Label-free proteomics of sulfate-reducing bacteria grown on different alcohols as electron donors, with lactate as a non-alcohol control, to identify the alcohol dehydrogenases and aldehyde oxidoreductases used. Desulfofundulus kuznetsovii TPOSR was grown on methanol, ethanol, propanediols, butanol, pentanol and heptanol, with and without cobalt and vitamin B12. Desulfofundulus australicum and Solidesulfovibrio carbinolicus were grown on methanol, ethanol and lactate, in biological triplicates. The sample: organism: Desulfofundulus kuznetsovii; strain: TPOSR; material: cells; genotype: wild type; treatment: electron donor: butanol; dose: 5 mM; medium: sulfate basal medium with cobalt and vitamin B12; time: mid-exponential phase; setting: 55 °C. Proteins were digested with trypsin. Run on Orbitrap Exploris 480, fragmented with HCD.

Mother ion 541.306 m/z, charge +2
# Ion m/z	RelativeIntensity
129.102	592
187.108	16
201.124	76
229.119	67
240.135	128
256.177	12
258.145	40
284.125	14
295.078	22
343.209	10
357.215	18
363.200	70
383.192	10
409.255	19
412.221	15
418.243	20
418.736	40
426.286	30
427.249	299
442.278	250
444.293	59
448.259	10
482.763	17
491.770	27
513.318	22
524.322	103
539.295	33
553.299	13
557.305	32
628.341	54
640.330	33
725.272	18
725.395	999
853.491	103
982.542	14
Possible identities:
  VEKPADVRPA (99%)
Modifications: none; Theoretical neutral mass: 1080.5928 Da; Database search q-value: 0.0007; Protein match: Acetolactate synthase (SAMN02745218_01039, A0A1M4XCG3)
Peak assignments:
m/z 187.11: y2
m/z 201.12: a2
m/z 229.12: b2
m/z 240.14: int. EK-H2O
m/z 256.18: int. VR
m/z 258.15: int. EK
m/z 284.13: int. PAD
m/z 343.21: y3
m/z 357.22: b3
m/z 363.20: y7^2
m/z 383.19: int. PADV
m/z 412.22: int. KPAD
m/z 418.24: y8-H2O^2
m/z 418.74: y8-NH3^2
m/z 427.25: y8^2
m/z 442.28: y4
m/z 482.76: y9-H2O^2
m/z 491.77: y9^2
m/z 539.30: y5-H2O
m/z 557.31: y5
m/z 628.34: y6
m/z 640.33: b6
m/z 725.40: y7
m/z 853.49: y8
m/z 982.54: y9